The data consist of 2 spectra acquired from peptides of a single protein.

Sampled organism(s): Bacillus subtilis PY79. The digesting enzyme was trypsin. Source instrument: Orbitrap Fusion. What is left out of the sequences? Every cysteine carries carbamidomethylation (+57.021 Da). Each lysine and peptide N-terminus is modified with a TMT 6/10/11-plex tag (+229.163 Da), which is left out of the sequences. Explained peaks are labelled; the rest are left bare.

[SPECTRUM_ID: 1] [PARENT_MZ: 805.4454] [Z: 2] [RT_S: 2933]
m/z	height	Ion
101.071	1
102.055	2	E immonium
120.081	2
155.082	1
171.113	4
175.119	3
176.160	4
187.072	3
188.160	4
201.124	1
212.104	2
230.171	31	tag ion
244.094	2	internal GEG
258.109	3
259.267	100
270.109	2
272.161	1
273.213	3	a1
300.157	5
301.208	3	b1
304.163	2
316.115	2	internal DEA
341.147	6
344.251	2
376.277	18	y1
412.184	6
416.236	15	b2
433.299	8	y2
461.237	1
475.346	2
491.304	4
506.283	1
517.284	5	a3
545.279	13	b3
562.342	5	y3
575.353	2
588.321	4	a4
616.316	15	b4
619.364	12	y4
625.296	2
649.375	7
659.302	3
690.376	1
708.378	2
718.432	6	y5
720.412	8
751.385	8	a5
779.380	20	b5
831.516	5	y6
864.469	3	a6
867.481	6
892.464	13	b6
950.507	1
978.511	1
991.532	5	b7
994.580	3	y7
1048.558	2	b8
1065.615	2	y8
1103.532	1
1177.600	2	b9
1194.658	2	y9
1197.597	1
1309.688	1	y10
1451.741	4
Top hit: ADEAYLVGEGK [99%]

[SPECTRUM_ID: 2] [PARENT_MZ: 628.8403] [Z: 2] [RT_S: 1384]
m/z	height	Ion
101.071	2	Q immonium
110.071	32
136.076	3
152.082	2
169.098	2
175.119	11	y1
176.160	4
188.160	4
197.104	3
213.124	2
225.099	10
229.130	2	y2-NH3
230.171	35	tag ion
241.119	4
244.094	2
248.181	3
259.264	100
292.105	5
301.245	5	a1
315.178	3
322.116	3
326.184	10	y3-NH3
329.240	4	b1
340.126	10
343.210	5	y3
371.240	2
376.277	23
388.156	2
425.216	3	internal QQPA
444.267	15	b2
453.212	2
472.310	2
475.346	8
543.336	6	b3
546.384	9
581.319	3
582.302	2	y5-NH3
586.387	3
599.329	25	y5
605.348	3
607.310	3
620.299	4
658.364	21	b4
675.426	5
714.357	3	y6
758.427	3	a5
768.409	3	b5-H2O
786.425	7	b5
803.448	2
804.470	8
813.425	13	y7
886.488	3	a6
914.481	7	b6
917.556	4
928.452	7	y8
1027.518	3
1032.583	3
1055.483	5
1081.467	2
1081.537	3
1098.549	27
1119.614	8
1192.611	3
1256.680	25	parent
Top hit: VDVDQQPAR [99%]

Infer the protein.
Pyruvate carboxylase (pyc, Q9KWU4).

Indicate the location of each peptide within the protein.
ADEAYLVGEGK (49-59), VDVDQQPAR (502-510).

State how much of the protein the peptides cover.
Coverage by residue: 20 of 1148 (2%).